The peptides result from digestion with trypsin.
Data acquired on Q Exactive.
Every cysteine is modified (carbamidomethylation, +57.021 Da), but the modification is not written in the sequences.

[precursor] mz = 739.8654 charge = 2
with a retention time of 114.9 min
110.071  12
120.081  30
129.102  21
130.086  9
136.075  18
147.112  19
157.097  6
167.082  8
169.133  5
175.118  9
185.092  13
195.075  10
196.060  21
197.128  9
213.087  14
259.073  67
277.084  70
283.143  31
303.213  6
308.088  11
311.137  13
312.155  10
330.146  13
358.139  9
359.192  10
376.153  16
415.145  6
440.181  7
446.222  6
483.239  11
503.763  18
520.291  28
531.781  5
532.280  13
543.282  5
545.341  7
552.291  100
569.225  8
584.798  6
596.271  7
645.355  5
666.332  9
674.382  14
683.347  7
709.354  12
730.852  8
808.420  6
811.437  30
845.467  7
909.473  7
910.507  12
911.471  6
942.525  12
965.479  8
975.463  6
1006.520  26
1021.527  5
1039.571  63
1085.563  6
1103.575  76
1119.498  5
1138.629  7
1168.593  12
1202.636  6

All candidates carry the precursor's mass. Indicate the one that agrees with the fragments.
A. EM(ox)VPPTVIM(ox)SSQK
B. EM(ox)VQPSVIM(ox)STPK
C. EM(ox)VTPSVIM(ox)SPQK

Best fit: A
b and y ions matched: 12 for A, 6 for B and 6 for C.

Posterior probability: 0.99
Fragment assignments: 552.291 = y(10)++ | 1103.575 = y(10) | 277.084 = b(2) | 259.073 = b(2)-H2O | 1039.571 = y(10)-CH4SO | 520.291 = y(10)-CH4SO++ | 1006.520 = y(9) | 129.102 = y(1)-H2O | 147.112 = y(1) | 503.763 = y(9)++ | 376.153 = b(3) | 213.087 = b(2)-CH4SO | 709.354 = y(6) | 942.525 = y(9)-CH4SO | 312.155 = b(3)-CH4SO | 197.128 = internal VP | 130.086 = y(1)-NH3 | 358.139 = b(3)-H2O | 666.332 = y(12)-H2O++ | 730.852 = p-H2O++ | 909.473 = y(8) | 596.271 = y(5) | 845.467 = y(8)-CH4SO | 808.420 = y(7) | 1202.636 = y(11) | 1085.563 = y(10)-H2O | 169.133 = internal VP-CO | 645.355 = y(6)-CH4SO | 543.282 = y(10)-H2O++
Apparently also in the isolation window: FYEEVHELERK [z=2] - 303.213 = y(2) | 311.137 = b(2) | 440.181 = b(3) | 545.341 = y(4) | 569.225 = b(4) | 674.382 = y(5) | 811.437 = y(6) | 910.507 = y(7) | 1168.593 = y(9)